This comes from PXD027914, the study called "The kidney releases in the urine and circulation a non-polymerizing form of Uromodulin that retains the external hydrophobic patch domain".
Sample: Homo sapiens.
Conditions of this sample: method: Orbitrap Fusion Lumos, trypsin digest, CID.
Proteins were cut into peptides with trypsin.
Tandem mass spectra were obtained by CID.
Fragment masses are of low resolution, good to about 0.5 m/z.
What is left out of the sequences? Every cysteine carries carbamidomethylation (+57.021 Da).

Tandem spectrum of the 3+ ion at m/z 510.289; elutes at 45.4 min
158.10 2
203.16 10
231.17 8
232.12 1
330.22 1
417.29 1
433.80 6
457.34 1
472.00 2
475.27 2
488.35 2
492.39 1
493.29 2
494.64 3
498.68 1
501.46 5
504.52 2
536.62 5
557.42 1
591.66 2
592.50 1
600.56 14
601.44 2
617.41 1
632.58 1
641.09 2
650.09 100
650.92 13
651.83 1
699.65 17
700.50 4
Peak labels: {"472.00": "y8++", "536.62": "y9++", "600.56": "y10++", "650.09": "y11++", "433.80": "y11+++", "699.65": "y12++", "231.17": "b2+", "203.16": "a2+", "504.52": "parent-H2O+++"}
Suggested sequence: MVVQESQLTPLRK
Confidence: high
Formula: C66H117N19O20S; Calculated mass: 1527.8443 Da; Explained intensity: 76%; Cleavages seen: 5 of 12; Protein: FRAS1-related extracellular matrix protein 2 (FREM2, Q5SZK8); Protein's organism: Homo sapiens; Residues the ladder does not order: S6-K13